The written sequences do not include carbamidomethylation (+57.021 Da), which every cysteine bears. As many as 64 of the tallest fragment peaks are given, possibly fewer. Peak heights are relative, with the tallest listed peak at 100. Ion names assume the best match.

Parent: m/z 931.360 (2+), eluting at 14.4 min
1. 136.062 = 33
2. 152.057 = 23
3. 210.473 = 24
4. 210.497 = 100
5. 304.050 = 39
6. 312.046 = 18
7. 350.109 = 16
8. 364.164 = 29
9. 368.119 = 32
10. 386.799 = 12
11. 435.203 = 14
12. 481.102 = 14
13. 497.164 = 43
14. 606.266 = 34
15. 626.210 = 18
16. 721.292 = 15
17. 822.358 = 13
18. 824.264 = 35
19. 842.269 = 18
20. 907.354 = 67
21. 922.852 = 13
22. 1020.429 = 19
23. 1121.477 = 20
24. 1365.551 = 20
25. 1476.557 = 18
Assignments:
  907.354 y9
  497.164 b4
  824.264 b7-H2O
  606.266 y6
  368.119 b3
  364.164 y3
  1365.551 y13
  1121.477 y11
  1020.429 y10
  842.269 b7
  626.210 b5
  350.109 b3-H2O
  721.292 y7
  435.203 y4
  922.852 precursor-NH3 2+
Peptide call: DDHEEDTIGEDGNACGK (0.99)
Calculated mass: 1860.7068 Da
Bond coverage: 10 of 16
Source protein: Profilin (PRF, A0A125YS70)
Protein positions: 50-66
Protein's organism: Toxoplasma gondii
Observed mass: 1860.705 Da
Order not shown by the fragments: D1-H3, G9-E10, G12-N13, C15-K17

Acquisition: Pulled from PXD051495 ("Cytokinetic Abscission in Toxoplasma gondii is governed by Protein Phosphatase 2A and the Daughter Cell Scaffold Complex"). The origin of the sample is Toxoplasma gondii. The proteins underwent trypsin digestion. Instrument used: Q Exactive HF.